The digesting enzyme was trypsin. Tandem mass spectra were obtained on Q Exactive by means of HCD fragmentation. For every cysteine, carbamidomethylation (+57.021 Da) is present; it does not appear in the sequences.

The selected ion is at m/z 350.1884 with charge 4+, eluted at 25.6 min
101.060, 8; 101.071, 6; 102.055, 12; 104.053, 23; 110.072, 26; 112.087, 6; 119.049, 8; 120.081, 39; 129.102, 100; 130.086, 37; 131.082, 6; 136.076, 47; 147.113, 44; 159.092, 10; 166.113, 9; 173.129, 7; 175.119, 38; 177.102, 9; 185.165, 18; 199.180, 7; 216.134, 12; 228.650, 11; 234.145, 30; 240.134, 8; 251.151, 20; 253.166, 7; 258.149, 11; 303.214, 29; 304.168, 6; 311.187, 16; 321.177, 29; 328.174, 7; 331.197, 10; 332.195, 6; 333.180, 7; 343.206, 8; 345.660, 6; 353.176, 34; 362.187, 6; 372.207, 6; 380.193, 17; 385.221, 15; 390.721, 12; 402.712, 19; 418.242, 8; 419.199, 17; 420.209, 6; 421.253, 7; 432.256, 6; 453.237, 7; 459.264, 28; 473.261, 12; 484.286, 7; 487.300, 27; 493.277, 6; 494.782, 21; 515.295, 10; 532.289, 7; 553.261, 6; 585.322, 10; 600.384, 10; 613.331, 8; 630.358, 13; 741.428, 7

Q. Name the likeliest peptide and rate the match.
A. LHELTVMQDRR [probable, 95%]

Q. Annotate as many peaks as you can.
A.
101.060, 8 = unassigned; 101.071, 6 = imm. Q; 102.055, 12 = imm. E; 104.053, 23 = imm. M; 110.072, 26 = imm. H; 112.087, 6 = imm. R-NH3; 119.049, 8 = unassigned; 120.081, 39 = unassigned; 129.102, 100 = unassigned; 130.086, 37 = unassigned; 131.082, 6 = unassigned; 136.076, 47 = unassigned; 147.113, 44 = unassigned; 159.092, 10 = unassigned; 166.113, 9 = y2++; 173.129, 7 = unassigned; 175.119, 38 = y1; 177.102, 9 = unassigned; 185.165, 18 = unassigned; 199.180, 7 = unassigned; 216.134, 12 = unassigned; 228.650, 11 = unassigned; 234.145, 30 = unassigned; 240.134, 8 = unassigned; 251.151, 20 = b2; 253.166, 7 = unassigned; 258.149, 11 = unassigned; 303.214, 29 = unassigned; 304.168, 6 = unassigned; 311.187, 16 = unassigned; 321.177, 29 = unassigned; 328.174, 7 = unassigned; 331.197, 10 = unassigned; 332.195, 6 = unassigned; 333.180, 7 = unassigned; 343.206, 8 = unassigned; 345.660, 6 = unassigned; 353.176, 34 = y5++; 362.187, 6 = b3-H2O; 372.207, 6 = unassigned; 380.193, 17 = b3; 385.221, 15 = unassigned; 390.721, 12 = unassigned; 402.712, 19 = y6++; 418.242, 8 = unassigned; 419.199, 17 = unassigned; 420.209, 6 = unassigned; 421.253, 7 = unassigned; 432.256, 6 = unassigned; 453.237, 7 = y7++; 459.264, 28 = unassigned; 473.261, 12 = unassigned; 484.286, 7 = unassigned; 487.300, 27 = unassigned; 493.277, 6 = b4; 494.782, 21 = unassigned; 515.295, 10 = unassigned; 532.289, 7 = unassigned; 553.261, 6 = unassigned; 585.322, 10 = unassigned; 600.384, 10 = unassigned; 613.331, 8 = unassigned; 630.358, 13 = unassigned; 741.428, 7 = unassigned
Probably co-isolated: LRDVEKGFMSSK (4+), giving 147.113 = y1; 234.145 = y2; 321.177 = y3; 385.221 = b3; 484.286 = b4; 613.331 = b5; 741.428 = b6